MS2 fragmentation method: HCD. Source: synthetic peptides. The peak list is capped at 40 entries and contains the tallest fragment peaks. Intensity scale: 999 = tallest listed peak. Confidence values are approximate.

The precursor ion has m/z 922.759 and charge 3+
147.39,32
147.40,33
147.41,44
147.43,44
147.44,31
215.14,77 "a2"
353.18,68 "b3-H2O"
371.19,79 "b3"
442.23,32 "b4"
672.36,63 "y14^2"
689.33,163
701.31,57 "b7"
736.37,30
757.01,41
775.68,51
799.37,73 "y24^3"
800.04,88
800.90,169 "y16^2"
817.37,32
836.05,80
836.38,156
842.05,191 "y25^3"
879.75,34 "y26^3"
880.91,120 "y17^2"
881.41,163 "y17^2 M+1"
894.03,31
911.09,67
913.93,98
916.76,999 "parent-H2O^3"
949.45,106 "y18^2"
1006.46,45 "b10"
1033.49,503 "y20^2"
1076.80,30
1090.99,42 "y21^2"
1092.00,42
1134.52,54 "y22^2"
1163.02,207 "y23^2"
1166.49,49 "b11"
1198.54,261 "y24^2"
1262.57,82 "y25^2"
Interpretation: EIQAGSDPAHC(cam)PC(cam)PGSSSLSSAAARPR [90%]
Formula: C111H180N38O41S2
Matched intensity: 76%
Bond coverage: 11 of 26
Measured neutral mass: 2765.255 Da
Residues the ladder does not order: P8-A9, P12-C13, P14-R27